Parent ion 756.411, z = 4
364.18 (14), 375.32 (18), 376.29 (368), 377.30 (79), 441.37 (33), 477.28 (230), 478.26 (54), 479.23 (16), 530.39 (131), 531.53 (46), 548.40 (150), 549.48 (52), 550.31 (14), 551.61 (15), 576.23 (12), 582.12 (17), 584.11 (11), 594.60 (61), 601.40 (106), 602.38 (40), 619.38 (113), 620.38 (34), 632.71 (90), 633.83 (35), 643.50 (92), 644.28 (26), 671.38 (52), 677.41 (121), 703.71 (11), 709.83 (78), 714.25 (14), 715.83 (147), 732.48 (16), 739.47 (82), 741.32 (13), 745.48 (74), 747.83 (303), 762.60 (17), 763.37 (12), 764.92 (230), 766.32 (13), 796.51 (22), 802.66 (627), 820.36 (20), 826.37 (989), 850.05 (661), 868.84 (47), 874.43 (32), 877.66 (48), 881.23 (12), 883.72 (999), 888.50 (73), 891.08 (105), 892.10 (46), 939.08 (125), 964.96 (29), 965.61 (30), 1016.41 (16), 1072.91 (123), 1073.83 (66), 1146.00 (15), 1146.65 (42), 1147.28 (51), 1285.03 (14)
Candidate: (tmt)-K(tmt)APFEMTPYQEFTDFLAATK(tmt)
Reliability: secure, 99%
Formula: C133[13C]12H219N26[15N]3O38S
Monoisotopic mass: 3021.6130 Da
Cleavages seen: 8 of 19
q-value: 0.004
Observed mass: 3021.615 Da
Assignments:
m/z 376.29: y1
m/z 377.30: y1 M+1
m/z 477.28: y2
m/z 478.26: y2 M+1
m/z 530.39: y3-H2O
m/z 531.53: y3-H2O M+1
m/z 548.40: y3
m/z 549.48: y3 M+1
m/z 601.40: y4-H2O
m/z 619.38: y4
m/z 620.38: y4 M+1
m/z 632.71: b7^2
m/z 677.41: y10-H2O^2
m/z 826.37: b10^2
m/z 891.08: b11^2
m/z 1072.91: b14^2

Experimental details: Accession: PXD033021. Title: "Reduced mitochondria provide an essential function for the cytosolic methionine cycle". Source organism: Paratrimastix pyriformis. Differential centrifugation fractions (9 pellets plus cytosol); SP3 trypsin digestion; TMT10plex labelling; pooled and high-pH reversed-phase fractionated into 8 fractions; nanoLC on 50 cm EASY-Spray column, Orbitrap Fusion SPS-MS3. Experimental condition: material: cells; tmt channels: differential centrifugation subcellular fractions (LOPIT). Proteolytic enzyme: trypsin. MS instrument: Orbitrap Fusion | fragmentation: CID. Fragments were measured at unit resolution, so match them within 0.5 m/z.